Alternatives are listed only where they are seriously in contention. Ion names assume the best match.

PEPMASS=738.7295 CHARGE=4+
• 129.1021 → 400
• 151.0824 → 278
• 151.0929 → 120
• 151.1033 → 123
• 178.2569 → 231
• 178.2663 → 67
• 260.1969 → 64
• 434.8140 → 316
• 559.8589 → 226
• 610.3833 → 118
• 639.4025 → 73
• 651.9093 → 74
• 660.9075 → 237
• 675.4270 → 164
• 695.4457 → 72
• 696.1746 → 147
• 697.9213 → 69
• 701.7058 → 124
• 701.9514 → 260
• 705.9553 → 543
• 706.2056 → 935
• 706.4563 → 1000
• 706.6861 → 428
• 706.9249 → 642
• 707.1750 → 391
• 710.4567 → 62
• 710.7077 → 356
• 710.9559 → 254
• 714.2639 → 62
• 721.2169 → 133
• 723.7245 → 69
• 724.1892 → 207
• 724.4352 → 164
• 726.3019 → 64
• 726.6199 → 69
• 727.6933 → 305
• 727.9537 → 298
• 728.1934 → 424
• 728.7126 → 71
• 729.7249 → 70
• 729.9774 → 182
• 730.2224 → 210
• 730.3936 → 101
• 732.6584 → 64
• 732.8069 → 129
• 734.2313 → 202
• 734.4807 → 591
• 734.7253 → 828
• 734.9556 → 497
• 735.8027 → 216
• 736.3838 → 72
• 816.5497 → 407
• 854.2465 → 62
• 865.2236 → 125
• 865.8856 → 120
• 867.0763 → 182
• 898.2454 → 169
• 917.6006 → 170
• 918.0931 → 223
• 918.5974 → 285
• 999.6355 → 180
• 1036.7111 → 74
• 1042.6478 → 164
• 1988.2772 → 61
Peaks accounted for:
260.1969,y2+ +KL
1036.7111,y8+
816.5497,y13++
867.0763,y14++ +T
917.6006,y15++ +T
1042.6478,y17++ +SY
695.4457,y17+++
434.8140,b7++
559.8589,b9++ +SY
610.3833,b10++ +T
660.9075,b11++ +T
639.4025,b16+++
865.2236,b21+++
898.2454,b22+++ +V
651.9093,b11-H2O++
734.2313,precursor-H2O++++
734.4807,precursor-NH3++++
734.7253,precursor-NH3++++ isotope
Sequence: AKKRKKKSYTTPKKNKHKRKKVKL
Conf.: 90%
Calculated mass: 2950.8873 Da
Mass error: +0.6 ppm
Matched intensity: 27%
Cleavages seen: 7 of 23
Source protein: Ubiquitin-ribosomal protein eS31 fusion protein (RPS27A, P62979)
Protein positions: 77-100
Species: Homo sapiens
Precursor neutral mass: 2950.889 Da
Residues the ladder does not order: A1-K7, S8-Y9, P12-K16, H17-K21, K23-L24

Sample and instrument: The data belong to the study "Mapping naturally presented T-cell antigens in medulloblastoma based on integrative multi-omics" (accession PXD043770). Species sampled: Homo sapiens. Recorded for this sample: material: brain tumor tissue; clinical group: medulloblastoma; extract: HLA class II immunoprecipitation (Tü39 and L243). The samples were not digested with a protease. Fragmentation by HCD; spectra measured on Orbitrap Fusion Lumos.